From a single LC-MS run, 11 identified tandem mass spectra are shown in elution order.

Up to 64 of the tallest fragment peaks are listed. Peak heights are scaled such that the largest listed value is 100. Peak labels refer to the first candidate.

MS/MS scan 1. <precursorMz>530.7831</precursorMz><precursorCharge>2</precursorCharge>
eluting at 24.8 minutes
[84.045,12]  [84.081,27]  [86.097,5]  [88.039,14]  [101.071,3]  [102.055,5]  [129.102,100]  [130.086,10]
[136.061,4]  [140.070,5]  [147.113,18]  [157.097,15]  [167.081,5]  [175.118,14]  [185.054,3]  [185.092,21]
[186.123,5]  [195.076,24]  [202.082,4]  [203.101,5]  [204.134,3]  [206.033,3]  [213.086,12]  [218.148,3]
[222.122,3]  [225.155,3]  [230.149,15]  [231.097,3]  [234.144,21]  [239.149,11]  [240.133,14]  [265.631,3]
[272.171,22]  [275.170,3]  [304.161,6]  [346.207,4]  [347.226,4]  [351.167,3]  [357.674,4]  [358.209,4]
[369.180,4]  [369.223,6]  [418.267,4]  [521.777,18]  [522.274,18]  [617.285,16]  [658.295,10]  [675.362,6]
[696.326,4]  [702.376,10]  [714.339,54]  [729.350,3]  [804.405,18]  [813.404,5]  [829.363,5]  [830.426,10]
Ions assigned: 147.113 y1+ +K; 234.144 y2+ +S; 347.226 y3+ +L; 418.267 y4+ +A; 675.362 y6+ +EQ; 804.405 y7+ +E; 714.339 b6+; 357.674 b6++; 129.102 y1-H2O+; 130.086 y1-NH3+; 239.149 b2-H2O+; 240.133 b2-NH3+; 369.180 b3-NH3+; 696.326 b6-H2O+; 101.071 a1+; 358.209 a3+; 521.777 precursor-H2O++; 522.274 precursor-NH3++; 84.045 E-H2O immonium; 84.081 K-NH3 immonium; 86.097 L/I immonium; 102.055 E immonium
Match: QKEEQALSK
ID confidence: almost certain
Molecular formula: C44H77N13O17
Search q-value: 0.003

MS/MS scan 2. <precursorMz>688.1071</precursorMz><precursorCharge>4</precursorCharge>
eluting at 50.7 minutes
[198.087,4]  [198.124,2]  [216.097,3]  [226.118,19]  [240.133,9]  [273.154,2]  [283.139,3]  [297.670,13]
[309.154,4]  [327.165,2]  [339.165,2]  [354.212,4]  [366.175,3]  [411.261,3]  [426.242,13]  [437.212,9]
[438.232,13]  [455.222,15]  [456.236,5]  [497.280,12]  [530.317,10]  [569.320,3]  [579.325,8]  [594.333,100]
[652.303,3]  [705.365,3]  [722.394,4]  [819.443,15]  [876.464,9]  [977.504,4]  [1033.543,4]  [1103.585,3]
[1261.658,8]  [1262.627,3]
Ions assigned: 426.242 y4+; 497.280 y5+ +A; 594.333 y6+ +P; 297.670 y6++; 722.394 y7+ +Q; 819.443 y8+ +P; 876.464 y9+ +G; 977.504 y10+ +T; 216.097 b3+ +GSA; 455.222 b6+ +PAA; 705.365 y7-NH3+; 198.087 b3-H2O+; 366.175 b5-H2O+; 437.212 b6-H2O+; 652.303 b8-H2O+; 198.124 internal-QP-CO; 226.118 internal-QP; 240.133 internal-APA; 283.139 internal-QPG; 327.165 internal-SAPA; 354.212 internal-KPQ; 579.325 internal-PAGKPQ
Match: GSAPAASQPAGKPQPGPTTATGPQPAGPPR
ID confidence: highly likely
Molecular formula: C118H189N37O39
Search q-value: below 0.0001

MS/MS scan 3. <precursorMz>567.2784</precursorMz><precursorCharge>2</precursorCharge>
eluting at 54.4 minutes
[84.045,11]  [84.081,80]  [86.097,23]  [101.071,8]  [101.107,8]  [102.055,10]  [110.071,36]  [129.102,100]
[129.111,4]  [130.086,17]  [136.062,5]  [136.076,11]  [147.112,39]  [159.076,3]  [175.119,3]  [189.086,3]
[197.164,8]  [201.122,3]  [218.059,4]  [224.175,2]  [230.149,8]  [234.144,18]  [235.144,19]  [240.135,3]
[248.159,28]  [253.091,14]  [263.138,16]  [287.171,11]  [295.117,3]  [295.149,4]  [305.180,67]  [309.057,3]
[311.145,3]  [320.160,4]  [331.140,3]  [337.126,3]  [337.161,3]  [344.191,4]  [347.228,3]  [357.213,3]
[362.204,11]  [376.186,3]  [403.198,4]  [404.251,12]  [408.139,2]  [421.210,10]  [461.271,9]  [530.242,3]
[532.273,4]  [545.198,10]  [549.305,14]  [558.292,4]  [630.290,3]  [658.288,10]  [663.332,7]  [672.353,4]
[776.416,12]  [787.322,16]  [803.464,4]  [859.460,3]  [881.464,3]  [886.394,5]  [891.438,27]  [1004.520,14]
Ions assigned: 147.112 y1+ +K; 248.159 y2+ +T; 347.228 y3+ +V; 881.464 y7+; 253.091 b2+ +HD; 545.198 b4+ +EY; 658.288 b5+ +L; 787.322 b6+ +E; 886.394 b7+ +V; 129.102 y1-H2O+; 130.086 y1-NH3+; 230.149 y2-H2O+; 630.290 a5+; 408.139 internal-DEY; 84.045 E-H2O immonium; 84.081 K-NH3 immonium; 86.097 L/I immonium; 101.107 K immonium; 102.055 E immonium; 110.071 H immonium; 136.076 Y immonium
Match: HDEYLEVTK
ID confidence: almost certain
Molecular formula: C50H76N12O18
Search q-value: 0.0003

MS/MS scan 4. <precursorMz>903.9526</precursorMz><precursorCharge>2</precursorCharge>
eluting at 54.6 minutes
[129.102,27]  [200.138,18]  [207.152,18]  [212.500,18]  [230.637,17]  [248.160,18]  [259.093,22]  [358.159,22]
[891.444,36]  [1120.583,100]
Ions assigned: 248.160 y2+ +TK; 891.444 y8+; 1120.583 y10+ +TK; 358.159 b3+ +VEE; 129.102 y1-H2O+; 259.093 internal-EE
Match: VEEESITKGDLETQTK
ID confidence: highly likely
Molecular formula: C75H127N19O32
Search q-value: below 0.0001

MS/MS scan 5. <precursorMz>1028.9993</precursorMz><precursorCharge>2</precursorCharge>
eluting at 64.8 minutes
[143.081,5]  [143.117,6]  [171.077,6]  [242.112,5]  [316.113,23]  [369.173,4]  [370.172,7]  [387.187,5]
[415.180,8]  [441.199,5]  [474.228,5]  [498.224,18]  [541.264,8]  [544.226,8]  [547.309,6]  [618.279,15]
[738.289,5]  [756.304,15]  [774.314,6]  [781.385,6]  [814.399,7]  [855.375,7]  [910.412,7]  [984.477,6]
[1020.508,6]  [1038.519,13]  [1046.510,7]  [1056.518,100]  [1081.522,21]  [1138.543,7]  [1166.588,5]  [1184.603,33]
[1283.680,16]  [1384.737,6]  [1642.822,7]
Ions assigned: 547.309 y5+; 1056.518 y10+; 1184.603 y11+ +K; 1283.680 y12+ +V; 1384.737 y13+ +T; 1642.822 y15+ +EE; 316.113 b3+ +EDA; 415.180 b4+ +V; 544.226 b5+ +E; 774.314 b7+ +ET; 1038.519 y10-H2O+; 1166.588 y11-H2O+; 756.304 b7-H2O+; 855.375 b8-H2O+; 1081.522 b10-NH3+; 541.264 b10-NH3++; 1138.543 b11-NH3+; 387.187 a4+
Match: EDAVEETVKPGPEEGTLEK
ID confidence: highly likely
Molecular formula: C87H141N21O36
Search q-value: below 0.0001

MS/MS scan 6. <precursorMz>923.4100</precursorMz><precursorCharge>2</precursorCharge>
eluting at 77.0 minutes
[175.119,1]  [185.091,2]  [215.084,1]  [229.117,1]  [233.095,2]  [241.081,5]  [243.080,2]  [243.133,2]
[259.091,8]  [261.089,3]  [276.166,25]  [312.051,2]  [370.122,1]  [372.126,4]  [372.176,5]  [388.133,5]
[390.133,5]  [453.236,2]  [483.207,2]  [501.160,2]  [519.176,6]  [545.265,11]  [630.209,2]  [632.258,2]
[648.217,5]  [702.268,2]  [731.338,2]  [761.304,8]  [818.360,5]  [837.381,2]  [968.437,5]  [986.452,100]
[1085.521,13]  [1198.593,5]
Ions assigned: 175.119 y1+ +R; 276.166 y2+ +T; 545.265 y5+ +PGD; 818.360 y8+ +GSE; 986.452 y10+ +PA; 1085.521 y11+ +V; 1198.593 y12+ +L; 261.089 b2+ +EM; 390.133 b3+ +E; 519.176 b4+ +E; 648.217 b5+ +E; 761.304 b6+ +L; 968.437 y10-H2O+; 243.080 b2-H2O+; 372.126 b3-H2O+; 501.160 b4-H2O+; 630.209 b5-H2O+; 233.095 a2+; 241.081 internal-EE-H2O; 243.133 internal-EL; 259.091 internal-EE; 370.122 internal-EEE-H2O; 372.176 internal-EEL; 388.133 internal-EEE
Match: EMEEELVPAGSEPGDTR
ID confidence: almost certain
Molecular formula: C75H120N20O32S
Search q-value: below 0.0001

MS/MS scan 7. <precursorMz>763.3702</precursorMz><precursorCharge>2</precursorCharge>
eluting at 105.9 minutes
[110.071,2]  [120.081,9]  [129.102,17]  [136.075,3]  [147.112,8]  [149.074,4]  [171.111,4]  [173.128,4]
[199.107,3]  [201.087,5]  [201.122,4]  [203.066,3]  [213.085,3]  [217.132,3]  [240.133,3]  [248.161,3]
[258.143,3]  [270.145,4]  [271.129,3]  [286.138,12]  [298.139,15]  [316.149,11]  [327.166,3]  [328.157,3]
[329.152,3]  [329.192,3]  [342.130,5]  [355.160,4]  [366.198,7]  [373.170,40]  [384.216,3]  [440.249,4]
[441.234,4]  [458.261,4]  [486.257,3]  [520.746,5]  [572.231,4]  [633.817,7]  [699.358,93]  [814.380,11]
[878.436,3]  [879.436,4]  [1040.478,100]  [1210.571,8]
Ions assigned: 329.192 y3+ +GPR; 699.358 y6+ +PC(cam)L; 814.380 y7+ +D; 1040.478 y9+ +PE; 520.746 y9++; 203.066 b2+ +DS; 316.149 b3+ +L; 373.170 b4+ +G; 486.257 b5+ +L; 298.139 b3-H2O+; 355.160 b4-H2O+; 458.261 a5+; 171.111 internal-LG; 173.128 internal-SL-CO; 201.122 internal-SL; 213.085 internal-DP; 240.133 internal-SLG-H2O; 258.143 internal-SLG; 342.130 internal-PED
Match: DSLGLPEDPC(cam)LGPR
ID confidence: almost certain
Molecular formula: C64H104N18O23S
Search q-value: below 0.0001

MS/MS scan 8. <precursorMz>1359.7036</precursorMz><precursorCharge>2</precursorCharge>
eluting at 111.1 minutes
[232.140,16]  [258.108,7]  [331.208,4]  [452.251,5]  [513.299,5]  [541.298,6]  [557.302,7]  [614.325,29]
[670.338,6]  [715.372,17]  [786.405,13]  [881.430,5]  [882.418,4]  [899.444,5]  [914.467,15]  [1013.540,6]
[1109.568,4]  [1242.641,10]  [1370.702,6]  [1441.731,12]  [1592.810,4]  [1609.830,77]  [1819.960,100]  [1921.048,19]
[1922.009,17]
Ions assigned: 232.140 y2+ +GR; 331.208 y3+ +V; 557.302 y5+ +PE; 614.325 y6+ +G; 715.372 y7+ +T; 786.405 y8+ +A; 914.467 y9+ +Q; 1013.540 y10+ +V; 1242.641 y12+ +TQ; 1370.702 y13+ +Q; 1441.731 y14+ +A; 1609.830 y16+ +PA; 1819.960 y18+ +PL; 258.108 b3+ +AEG; 541.298 b6+ +LGL; 670.338 b7+ +E; 899.444 b9+ +QT; 1592.810 y16-NH3+; 881.430 b9-H2O+; 882.418 b9-NH3+; 513.299 a6+
Match: AEGLGLEQTPLPAAQTQVQATGPEVGR
ID confidence: almost certain
Molecular formula: C116H192N34O41
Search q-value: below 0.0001
Source protein: Microtubule associated protein 6 (MAP6, A0A5F8AFI8)
Protein's organism: Macaca mulatta

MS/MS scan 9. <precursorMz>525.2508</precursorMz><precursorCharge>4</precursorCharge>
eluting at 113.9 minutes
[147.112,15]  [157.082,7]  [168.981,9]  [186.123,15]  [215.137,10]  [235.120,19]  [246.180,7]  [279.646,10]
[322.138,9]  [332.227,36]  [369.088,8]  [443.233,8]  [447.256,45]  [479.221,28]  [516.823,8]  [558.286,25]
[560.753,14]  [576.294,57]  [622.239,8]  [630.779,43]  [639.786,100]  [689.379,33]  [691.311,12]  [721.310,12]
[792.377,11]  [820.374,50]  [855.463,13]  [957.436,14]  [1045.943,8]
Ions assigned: 147.112 y1+ +K; 639.786 y10++; 721.310 y11++ +Y; 820.374 y13++ +VV; 558.286 b5+; 630.779 y10-H2O++
Match: DFVPVVYHDLTC(cam)C(cam)LTMK
ID confidence: highly likely
Molecular formula: C93H144N22O27S3
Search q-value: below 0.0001

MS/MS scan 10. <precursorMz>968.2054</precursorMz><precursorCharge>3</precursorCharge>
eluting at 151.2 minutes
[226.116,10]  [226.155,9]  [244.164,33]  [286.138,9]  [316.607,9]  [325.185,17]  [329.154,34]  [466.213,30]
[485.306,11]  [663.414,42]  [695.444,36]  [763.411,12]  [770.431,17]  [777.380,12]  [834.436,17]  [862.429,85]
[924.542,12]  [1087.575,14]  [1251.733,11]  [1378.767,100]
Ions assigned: 244.164 y2+ +PK; 485.306 y5+ +LGA; 695.444 y7+ +PI; 924.542 y10+ +ASA; 1378.767 y15+; 329.154 b3+ +RGD; 466.213 b4+ +H; 862.429 b7+ +PWI; 1087.575 b9+ +PK; 226.155 y2-H2O+; 834.436 a7+; 226.116 internal-GAP; 325.185 internal-PVQ; 663.414 internal-PKPVQI
Match: RGDHPWIPKPVQIPAASQASAPILGAPK
ID confidence: highly likely
Molecular formula: C133H212N38O35
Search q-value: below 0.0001
Source protein: Microtubule associated protein 6 (MAP6, A0A5F8AFI8)
Protein's organism: Macaca mulatta

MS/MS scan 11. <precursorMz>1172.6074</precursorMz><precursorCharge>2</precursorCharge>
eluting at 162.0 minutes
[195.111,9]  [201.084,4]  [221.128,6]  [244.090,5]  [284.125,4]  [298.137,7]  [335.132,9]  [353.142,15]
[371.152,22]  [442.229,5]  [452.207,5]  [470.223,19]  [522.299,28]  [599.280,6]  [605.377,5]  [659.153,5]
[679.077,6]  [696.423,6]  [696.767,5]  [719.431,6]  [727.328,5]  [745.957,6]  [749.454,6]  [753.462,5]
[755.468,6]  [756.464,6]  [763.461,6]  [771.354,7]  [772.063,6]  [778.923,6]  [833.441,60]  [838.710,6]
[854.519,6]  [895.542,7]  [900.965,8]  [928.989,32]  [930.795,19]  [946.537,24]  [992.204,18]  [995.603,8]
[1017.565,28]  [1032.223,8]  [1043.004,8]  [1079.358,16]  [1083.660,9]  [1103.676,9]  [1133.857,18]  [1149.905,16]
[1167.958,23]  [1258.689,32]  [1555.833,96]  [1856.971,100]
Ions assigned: 522.299 y4+; 833.441 y7+ +PVD; 946.537 y8+ +L; 1017.565 y9+ +A; 1258.689 y12+ +GAI; 1555.833 y15+ +PAE; 1856.971 y18+ +PGF; 928.989 y18++; 201.084 b2+ +EA; 284.125 b3-H2O+; 371.152 b4-H2O+; 470.223 b5-H2O+; 771.354 b8-H2O+; 298.137 internal-PAE; 599.280 internal-PGFPAE
Match: EATSVPGFPAEGAIALPVDFLSR
ID confidence: highly likely
Molecular formula: C107H166N26O33
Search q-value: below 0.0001

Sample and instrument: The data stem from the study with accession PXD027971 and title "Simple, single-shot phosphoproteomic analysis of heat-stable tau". Species listed for the study: Macaca mulatta and Rattus norvegicus. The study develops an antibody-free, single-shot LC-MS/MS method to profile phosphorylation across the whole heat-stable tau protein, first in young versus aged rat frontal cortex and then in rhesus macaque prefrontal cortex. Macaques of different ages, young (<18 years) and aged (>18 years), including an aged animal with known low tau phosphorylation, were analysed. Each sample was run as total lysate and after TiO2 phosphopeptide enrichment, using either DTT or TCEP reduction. Conditions of this sample: material: dorsolateral prefrontal cortex; time: 7 years of age; age group: young; extract: heat-stable fraction, total lysate (unenriched). Digestion of the proteins employed trypsin. Instrument of acquisition: Q Exactive.